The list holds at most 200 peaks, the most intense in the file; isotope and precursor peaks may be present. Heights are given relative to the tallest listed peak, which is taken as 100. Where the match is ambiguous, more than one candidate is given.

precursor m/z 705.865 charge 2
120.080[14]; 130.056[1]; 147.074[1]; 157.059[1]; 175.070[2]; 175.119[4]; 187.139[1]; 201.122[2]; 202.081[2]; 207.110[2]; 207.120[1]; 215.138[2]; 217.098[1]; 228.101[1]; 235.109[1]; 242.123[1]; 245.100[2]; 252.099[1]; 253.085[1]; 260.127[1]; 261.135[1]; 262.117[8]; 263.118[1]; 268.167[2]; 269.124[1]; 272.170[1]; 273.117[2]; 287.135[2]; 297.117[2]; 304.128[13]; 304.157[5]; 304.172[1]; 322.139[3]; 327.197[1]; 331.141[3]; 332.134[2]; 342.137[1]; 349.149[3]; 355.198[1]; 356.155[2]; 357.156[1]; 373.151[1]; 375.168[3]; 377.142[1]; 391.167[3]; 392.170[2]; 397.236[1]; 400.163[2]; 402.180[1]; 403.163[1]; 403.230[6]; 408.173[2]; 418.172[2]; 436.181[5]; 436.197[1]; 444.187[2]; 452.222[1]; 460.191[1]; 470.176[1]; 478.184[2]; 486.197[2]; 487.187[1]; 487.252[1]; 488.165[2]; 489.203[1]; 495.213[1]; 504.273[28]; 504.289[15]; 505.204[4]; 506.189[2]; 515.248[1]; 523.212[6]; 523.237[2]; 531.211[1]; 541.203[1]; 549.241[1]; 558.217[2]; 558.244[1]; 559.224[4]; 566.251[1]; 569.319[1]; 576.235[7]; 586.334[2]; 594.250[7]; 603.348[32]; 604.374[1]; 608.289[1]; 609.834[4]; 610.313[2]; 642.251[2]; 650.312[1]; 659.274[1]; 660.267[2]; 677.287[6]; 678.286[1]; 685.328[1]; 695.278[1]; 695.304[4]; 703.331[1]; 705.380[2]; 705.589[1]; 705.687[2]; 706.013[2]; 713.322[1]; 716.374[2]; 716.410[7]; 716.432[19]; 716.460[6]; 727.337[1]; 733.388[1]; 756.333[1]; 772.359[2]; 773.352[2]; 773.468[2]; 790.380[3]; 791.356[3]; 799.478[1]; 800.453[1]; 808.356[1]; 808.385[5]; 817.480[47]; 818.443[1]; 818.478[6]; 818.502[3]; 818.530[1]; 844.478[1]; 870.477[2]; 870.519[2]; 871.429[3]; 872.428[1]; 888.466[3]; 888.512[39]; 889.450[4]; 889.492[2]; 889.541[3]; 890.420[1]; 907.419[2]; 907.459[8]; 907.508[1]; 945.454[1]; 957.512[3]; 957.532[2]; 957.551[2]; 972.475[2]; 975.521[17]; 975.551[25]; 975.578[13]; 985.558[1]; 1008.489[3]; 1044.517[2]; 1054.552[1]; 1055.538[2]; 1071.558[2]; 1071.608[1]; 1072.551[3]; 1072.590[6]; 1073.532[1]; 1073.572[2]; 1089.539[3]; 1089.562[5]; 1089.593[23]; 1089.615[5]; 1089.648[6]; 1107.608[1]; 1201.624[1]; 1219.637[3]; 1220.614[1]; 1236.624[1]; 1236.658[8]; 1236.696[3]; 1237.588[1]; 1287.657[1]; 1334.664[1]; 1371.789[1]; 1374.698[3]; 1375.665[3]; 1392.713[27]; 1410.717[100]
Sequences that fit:
1) SSFNSATLVTVER (0.99)
Mods: none
Calculated mass: 1409.7151 Da
Bonds covered: 11 of 12
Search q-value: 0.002
Residues the ladder does not order: none
Fragment matches:
ion	m/z
parent+	1410.72
y7+	817.48
y8+	888.51
y5+	603.35
y4+	504.27
y9+	975.55
y10+	1089.59
y6+	716.43
Imm-F	120.08
b3-H2O+	304.13
y11+	1236.66
internal FN	262.12
b9+	907.46
b6+	594.25
b6-H2O+	576.24
b5+	523.21
y7+ iso1	818.48
y3+	403.23
b7-H2O+	677.29
b11-H2O+	1089.56
y2+	304.16
b8+	808.39
b4+	436.18
b9-H2O+	889.45
b5-H2O+	505.20
y11-H2O++	609.83
b7+	695.30
y1+	175.12
internal SFN	349.15
b3+	322.14
b8-NH3+	791.36
b8-H2O+	790.38
b10+	1008.49
y10-NH3+	1072.55
internal SFN-H2O	331.14
y11-NH3+	1219.64
internal SF-CO	207.11
internal NS	202.08
internal NSA	273.12
y2-NH3+	287.14
internal TL	215.14
y8-H2O+	870.52
b2+	175.07
y11-NH3++	610.31
y10-H2O+	1071.56
internal VT	201.12
b5-NH3+	506.19
b4-H2O+	418.17
y10-NH3+ iso1	1073.57
y9-H2O+	957.53
a5+	495.21
internal SF-H2O	217.10
b12+	1236.62
y4-NH3+	487.25
a6+	566.25
y7-H2O+	799.48
b7-H2O+ iso1	678.29
a2+	147.07
b9-NH3+	890.42
internal SF	235.11
y7-NH3+	800.45
internal SAT	260.13
b2-H2O+	157.06
internal FN iso1	263.12

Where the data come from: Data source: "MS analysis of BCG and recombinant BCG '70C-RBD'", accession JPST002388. Protein digestion was performed with trypsin. The instrument used was TripleTOF 5600.